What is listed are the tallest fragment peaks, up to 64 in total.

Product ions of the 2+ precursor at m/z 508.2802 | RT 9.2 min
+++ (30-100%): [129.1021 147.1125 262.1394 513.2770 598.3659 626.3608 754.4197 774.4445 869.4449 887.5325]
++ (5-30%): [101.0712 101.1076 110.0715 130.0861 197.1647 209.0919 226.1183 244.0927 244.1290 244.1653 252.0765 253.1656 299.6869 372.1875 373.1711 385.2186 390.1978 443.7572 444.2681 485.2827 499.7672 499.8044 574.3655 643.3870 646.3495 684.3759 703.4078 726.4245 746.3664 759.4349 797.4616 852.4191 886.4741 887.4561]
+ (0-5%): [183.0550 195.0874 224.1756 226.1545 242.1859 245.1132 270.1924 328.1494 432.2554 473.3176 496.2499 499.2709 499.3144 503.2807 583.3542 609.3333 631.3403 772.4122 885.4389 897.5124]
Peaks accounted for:
147.1125 → y1
262.1394 → y2
390.1978 → y3
503.2807 → y4
631.3403 → y5
746.3664 → y6
270.1924 → b2
385.2186 → b3
513.2770 → b4
626.3608 → b5
754.4197 → b6
869.4449 → b7
129.1021 → y1-18
130.0861 → y1-17
244.1290 → y2-18
245.1132 → y2-17
372.1875 → y3-18
373.1711 → y3-17
885.4389 → y7-17
253.1656 → b2-17
496.2499 → b4-17
609.3333 → b5-17
852.4191 → b7-17
485.2827 → a4
598.3659 → a5
726.4245 → a6
499.2709 → p-18^2+
499.7672 → p-17^2+
244.0927 → int DQ
101.0712 → Imm-Q
101.1076 → Imm-K
Match: IRDQIQDK
Est. probability: 99%
Alternatives: none found
Modified residues: none; Explained intensity: 64%; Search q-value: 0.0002; Taxon: Homo sapiens; Stretches of unproven order: I1-R2

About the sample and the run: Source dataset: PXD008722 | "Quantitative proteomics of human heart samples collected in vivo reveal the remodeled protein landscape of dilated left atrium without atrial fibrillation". Species: Homo sapiens. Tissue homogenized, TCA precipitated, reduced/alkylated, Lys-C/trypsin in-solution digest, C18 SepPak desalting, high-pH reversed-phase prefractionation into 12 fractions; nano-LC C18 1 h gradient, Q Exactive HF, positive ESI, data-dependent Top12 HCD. Sample details: material: right atrium biopsy; clinical group: mitral valve regurgitation; fraction: 1. Digestion enzyme: trypsin. Fragmentation | HCD.